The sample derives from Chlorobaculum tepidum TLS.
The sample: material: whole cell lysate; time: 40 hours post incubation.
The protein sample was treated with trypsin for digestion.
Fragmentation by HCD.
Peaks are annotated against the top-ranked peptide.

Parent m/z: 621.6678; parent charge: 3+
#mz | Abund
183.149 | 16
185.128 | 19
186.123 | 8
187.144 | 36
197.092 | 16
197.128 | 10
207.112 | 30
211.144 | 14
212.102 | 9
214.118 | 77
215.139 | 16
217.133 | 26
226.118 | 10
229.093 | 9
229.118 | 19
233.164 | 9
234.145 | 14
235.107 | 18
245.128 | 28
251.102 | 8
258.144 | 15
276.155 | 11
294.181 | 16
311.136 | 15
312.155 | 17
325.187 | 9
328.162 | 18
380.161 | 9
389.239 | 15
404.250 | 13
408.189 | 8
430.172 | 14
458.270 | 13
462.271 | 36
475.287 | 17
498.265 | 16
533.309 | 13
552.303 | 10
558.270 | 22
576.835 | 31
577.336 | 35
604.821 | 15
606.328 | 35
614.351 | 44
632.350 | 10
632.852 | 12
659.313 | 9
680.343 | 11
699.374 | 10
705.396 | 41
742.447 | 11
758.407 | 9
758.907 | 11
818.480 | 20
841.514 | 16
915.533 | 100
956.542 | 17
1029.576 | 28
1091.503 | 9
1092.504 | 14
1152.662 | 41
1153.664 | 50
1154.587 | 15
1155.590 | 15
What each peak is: 276.155 y2 +EK, 389.239 y3 +L, 614.351 y5 +PQ, 742.447 y6 +K, 841.514 y7 +V, 956.542 y8 +D, 1152.662 y10 +PV, 576.835 y10(2+), 758.407 y13(2+) +SFE, 185.128 b2 +IA, 258.144 y2-H2O, 632.350 y11-H2O(2+), 577.336 y10(2+) isotope, 632.852 y11-H2O(2+) isotope, 758.907 y13(2+) isotope, 1153.664 y10 isotope
Candidate: IAYSFEPVDVKPQLEK
Estimated confidence: almost certain
Other possibilities: nothing close
Calculated mass: 1861.9826 Da
Cleavages seen: 9 of 15
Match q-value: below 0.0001
Protein's organism: Chlorobaculum tepidum
Observed mass: 1861.982 Da
Order taken from the database: I1-A2, S4-E6, P7-V8, P12-Q13, E15-K16